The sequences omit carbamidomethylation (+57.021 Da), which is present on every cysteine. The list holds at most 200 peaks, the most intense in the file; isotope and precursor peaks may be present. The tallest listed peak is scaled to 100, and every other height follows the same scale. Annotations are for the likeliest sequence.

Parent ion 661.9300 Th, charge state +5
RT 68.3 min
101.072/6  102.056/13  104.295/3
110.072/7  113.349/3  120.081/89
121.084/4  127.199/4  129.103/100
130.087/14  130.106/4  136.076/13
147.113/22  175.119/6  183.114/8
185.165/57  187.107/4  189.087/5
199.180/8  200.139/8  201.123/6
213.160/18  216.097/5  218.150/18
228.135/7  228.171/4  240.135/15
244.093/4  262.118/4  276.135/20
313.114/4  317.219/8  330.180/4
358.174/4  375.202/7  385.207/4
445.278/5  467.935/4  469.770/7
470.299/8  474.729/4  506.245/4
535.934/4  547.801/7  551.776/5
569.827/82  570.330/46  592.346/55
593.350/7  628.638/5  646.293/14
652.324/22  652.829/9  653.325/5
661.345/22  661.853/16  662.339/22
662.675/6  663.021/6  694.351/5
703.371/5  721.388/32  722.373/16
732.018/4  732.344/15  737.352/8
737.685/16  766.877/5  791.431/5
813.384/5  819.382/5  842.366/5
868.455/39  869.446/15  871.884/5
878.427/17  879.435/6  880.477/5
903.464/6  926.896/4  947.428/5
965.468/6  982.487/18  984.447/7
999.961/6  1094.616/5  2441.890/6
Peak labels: 101.072 -> imm. Q, 102.056 -> imm. E, 110.072 -> imm. H, 120.081 -> imm. F, 121.084 -> imm. F isotope, 129.103 -> y1-18, 130.087 -> y1-17, 130.106 -> y1-18 isotope, 147.113 -> y1, 185.165 -> a2, 189.087 -> int(TS), 200.139 -> y2-18, 201.123 -> y2-17, 213.160 -> b2, 218.150 -> y2, 228.135 -> int(NL), 228.171 -> int(VK), 244.093 -> int(DAG), 262.118 -> int(NF), 276.135 -> int(FQ), 317.219 -> y3, 358.174 -> int(DNK), 375.202 -> int(LNF), 445.278 -> y4, 470.299 -> b4, 592.346 -> y5, 593.350 -> y5 isotope, 703.371 -> y6-18, 721.388 -> y6, 737.352 -> b20^3, 737.685 -> b20^3 isotope, 868.455 -> y7, 965.468 -> y8-17, 982.487 -> y8
Suggested sequence: IVKEPTSHDNKDICKSDAGNLNFEFQVAK as its M+1 isotope
Est. probability: 0.45
Alternatives: IVKEPTSHDNKDICKSDAGN(deam)LNFEFQVAK (confidence 0.25); IVKEPTSHDN(deam)KDICKSDAGNLNFEFQVAK (confidence 0.20)
Taxon: Homo sapiens

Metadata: The origin of the sample is Homo sapiens. Sample conditions: material: peripheral blood mononuclear cells; treatment: inflammatory stimulation plus dexamethasone; extract: nuclear proteins; method: Q Exactive LC-MS/MS. Digested with trypsin. Tandem mass spectra were obtained by HCD.